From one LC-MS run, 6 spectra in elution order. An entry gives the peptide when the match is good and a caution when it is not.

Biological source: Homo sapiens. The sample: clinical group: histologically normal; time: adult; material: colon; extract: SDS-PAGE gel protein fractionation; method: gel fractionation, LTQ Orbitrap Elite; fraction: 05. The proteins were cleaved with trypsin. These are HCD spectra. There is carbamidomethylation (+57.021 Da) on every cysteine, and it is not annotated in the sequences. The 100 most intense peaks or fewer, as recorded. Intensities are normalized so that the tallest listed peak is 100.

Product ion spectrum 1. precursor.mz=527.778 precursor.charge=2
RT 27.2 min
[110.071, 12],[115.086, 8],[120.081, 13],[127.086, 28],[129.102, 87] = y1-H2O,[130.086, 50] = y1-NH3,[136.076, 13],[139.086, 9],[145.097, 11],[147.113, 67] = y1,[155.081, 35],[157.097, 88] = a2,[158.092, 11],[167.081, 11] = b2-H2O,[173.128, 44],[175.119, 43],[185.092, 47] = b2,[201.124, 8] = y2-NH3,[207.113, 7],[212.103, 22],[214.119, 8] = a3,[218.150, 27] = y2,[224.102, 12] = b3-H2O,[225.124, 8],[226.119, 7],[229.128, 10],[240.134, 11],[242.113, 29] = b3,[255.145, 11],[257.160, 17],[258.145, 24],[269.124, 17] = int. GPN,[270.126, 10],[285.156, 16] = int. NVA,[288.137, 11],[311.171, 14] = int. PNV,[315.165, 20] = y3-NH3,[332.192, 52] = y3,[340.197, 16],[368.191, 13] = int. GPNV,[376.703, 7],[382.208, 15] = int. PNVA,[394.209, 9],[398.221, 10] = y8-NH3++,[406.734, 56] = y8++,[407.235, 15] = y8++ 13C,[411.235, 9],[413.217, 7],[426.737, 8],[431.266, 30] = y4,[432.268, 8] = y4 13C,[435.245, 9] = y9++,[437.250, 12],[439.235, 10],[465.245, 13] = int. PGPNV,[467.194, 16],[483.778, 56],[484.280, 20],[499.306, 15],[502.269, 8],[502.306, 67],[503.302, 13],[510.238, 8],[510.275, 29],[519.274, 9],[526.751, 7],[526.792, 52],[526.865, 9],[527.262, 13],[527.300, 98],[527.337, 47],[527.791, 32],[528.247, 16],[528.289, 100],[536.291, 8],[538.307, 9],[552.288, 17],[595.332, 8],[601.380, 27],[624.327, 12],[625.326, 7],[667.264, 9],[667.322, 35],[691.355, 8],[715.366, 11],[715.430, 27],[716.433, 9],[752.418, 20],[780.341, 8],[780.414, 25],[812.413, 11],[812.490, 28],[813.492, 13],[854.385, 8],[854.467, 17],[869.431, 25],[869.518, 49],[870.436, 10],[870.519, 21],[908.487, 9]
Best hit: SPGPNVAVNAK selected as M+1
Match confidence: likely
Also possible: SPGPN[+0.9840]VAVNAK (long shot)
Deamidation and a 13C precursor both add about 1 Da.
From protein: Basement membrane-specific heparan sulfate proteoglycan core protein (HSPG2, P98160)
Observed mass: 1053.541 Da (M+1 peak)

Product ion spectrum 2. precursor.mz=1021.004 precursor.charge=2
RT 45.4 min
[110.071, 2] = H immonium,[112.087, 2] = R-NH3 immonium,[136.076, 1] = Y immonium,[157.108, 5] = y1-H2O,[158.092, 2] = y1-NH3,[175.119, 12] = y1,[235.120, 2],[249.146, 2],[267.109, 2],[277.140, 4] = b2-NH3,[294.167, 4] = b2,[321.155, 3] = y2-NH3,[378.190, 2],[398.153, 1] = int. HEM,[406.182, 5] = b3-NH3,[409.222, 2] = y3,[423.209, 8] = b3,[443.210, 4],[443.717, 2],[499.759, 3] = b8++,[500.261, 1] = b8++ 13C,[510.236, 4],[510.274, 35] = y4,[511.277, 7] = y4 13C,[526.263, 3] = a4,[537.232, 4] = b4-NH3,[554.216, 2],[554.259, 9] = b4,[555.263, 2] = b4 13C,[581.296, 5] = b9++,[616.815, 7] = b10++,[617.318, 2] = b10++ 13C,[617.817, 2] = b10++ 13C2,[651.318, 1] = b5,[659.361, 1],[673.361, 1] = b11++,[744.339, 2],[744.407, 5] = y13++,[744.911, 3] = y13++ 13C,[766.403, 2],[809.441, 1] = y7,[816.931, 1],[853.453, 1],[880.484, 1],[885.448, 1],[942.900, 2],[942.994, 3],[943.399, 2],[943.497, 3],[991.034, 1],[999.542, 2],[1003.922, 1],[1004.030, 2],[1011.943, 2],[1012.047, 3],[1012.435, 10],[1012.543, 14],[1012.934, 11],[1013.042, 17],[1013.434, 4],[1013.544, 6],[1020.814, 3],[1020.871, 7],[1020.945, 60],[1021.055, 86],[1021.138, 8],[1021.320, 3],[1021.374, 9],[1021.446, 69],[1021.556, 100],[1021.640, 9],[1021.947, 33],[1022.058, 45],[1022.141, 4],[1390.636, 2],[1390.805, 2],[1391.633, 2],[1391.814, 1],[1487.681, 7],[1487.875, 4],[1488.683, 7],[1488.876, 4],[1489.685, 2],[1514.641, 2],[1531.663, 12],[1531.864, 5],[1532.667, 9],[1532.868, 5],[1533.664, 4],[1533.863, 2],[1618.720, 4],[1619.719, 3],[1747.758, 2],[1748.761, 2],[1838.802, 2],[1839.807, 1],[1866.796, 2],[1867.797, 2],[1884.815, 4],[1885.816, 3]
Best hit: RHEMPPHIYAIADTAYR
Match confidence: near certain
PTMs: none
Intensity explained: 18%
Backbone bonds with an ion: 11 of 16
From protein: Myosin-11 (MYH11, P35749)
Observed mass: 2039.993 Da

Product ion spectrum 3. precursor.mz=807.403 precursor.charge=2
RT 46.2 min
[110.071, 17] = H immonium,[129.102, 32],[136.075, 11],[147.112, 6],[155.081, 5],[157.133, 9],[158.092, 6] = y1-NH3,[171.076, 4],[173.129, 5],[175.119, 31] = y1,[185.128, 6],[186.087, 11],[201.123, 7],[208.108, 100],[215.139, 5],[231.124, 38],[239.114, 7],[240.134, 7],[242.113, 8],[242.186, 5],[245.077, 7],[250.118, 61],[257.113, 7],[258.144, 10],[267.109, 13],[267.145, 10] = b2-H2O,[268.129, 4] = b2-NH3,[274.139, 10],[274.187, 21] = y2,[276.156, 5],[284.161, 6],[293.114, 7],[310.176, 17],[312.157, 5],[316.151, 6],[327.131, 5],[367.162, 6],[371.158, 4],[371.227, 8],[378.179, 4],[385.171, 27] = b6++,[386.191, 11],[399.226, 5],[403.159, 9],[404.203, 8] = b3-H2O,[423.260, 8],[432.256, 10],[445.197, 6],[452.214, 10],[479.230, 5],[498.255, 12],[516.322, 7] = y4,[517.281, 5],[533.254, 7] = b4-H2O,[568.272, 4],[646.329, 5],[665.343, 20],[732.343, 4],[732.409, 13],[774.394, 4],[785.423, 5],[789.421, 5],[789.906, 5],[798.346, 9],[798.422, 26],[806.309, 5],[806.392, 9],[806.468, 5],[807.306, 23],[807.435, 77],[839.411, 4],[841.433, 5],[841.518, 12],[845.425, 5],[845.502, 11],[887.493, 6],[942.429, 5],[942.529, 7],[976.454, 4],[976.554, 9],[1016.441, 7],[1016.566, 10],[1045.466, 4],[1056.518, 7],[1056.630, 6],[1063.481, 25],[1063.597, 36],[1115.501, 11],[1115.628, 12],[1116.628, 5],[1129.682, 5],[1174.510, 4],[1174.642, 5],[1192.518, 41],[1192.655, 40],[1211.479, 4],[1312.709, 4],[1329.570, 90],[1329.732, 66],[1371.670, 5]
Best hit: [+42.0106]-NKHESMISELEVR
Match confidence: very likely
PTMs: acetylation on the N-terminus
Intensity explained: 10%
Backbone bonds with an ion: 4 of 12
From protein: Myosin-11 (MYH11, P35749)
Observed mass: 1612.791 Da

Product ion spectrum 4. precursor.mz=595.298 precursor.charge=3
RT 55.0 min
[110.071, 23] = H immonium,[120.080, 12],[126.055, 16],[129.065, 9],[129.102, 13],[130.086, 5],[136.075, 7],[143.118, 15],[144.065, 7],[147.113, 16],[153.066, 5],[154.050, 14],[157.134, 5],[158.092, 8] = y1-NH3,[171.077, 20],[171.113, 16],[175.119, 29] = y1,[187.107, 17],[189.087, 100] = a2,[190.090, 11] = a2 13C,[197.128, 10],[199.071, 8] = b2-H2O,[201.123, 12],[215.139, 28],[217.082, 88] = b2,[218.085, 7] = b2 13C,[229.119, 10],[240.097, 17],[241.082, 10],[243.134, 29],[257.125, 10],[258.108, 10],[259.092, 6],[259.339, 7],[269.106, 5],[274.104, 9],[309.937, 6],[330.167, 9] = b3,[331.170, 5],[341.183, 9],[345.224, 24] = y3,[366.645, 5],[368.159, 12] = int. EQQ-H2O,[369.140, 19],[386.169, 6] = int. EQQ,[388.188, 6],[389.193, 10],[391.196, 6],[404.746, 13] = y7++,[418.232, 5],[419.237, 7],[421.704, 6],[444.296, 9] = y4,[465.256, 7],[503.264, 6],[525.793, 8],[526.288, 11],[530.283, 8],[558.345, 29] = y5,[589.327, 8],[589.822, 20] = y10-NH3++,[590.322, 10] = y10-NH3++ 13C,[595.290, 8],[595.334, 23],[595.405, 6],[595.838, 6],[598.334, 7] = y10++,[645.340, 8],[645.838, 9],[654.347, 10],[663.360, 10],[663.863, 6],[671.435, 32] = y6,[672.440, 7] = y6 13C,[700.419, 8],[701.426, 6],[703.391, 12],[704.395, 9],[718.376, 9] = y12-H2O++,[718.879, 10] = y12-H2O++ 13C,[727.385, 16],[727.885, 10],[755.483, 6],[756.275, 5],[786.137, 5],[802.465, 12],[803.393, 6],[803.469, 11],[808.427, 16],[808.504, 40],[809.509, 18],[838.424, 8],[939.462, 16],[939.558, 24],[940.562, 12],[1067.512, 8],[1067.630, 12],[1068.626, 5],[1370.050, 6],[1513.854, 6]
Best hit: SELEEQQMHLNVGLR selected as M+1
Match confidence: very likely
PTMs: none
Intensity explained: 36%
Backbone bonds with an ion: 9 of 14
From protein: Cytoplasmic dynein 1 heavy chain 1 (DYNC1H1, Q14204)
Observed mass: 1782.872 Da (M+1 peak)

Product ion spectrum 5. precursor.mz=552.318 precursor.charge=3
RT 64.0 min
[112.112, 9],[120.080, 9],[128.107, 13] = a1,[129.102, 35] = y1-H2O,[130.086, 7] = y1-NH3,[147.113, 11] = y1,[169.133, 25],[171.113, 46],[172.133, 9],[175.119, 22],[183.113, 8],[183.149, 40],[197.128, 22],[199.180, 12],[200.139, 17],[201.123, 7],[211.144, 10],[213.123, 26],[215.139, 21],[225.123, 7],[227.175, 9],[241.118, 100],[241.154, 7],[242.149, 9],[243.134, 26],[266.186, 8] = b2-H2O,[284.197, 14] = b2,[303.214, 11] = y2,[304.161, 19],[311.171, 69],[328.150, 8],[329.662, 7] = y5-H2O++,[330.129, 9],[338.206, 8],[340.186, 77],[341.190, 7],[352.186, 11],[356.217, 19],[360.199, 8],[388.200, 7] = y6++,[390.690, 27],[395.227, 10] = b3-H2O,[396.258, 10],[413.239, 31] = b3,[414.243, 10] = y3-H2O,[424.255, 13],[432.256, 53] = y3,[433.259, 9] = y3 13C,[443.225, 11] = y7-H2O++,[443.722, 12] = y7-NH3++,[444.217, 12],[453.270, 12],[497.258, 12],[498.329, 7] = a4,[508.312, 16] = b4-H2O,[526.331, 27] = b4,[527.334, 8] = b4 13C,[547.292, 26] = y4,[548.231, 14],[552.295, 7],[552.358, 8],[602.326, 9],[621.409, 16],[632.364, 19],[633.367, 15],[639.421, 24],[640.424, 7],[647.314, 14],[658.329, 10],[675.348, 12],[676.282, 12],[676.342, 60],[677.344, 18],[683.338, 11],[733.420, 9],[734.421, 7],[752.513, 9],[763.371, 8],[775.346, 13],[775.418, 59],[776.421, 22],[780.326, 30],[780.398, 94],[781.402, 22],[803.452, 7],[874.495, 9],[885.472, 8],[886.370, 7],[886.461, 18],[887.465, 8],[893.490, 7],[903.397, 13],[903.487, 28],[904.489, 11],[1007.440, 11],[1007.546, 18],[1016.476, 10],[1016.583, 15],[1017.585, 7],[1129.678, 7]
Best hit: [+42.0106]-LKEILLQVEDERK
Match confidence: near certain
PTMs: acetylation on the N-terminus
Intensity explained: 18%
Backbone bonds with an ion: 8 of 12
From protein: Myosin-11 (MYH11, P35749)
Observed mass: 1653.932 Da

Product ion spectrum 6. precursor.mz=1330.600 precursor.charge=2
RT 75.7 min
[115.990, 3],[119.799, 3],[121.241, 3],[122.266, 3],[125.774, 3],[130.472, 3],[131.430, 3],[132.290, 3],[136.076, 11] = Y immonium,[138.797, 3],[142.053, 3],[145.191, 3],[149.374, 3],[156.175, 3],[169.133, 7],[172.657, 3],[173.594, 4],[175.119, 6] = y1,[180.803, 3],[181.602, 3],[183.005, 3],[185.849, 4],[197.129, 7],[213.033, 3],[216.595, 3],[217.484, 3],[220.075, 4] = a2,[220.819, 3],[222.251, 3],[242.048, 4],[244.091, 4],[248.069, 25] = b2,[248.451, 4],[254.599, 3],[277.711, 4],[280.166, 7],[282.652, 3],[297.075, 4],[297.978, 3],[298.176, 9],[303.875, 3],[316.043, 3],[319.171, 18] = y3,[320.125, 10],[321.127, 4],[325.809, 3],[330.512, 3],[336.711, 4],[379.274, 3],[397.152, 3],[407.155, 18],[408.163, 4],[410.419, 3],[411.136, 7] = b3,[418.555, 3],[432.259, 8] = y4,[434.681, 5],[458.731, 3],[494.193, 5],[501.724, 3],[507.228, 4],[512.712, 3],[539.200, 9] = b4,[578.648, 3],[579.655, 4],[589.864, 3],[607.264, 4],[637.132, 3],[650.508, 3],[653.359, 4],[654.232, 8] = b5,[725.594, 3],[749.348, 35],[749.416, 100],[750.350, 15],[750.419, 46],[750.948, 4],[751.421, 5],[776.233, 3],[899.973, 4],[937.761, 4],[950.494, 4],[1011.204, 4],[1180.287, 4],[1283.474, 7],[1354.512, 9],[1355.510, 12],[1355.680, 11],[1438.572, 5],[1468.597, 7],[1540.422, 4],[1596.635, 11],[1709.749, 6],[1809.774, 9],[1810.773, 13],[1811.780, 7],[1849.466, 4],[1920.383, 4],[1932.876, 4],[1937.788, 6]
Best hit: SCYQDPVTLQLACVCDPGYIGSR selected as M+1
Match confidence: very likely
PTMs: only the fixed ones
Intensity explained: 14%
Backbone bonds with an ion: 7 of 22
From protein: Laminin subunit beta-1 (LAMB1, P07942)
Observed mass: 2659.185 Da (M+1 peak)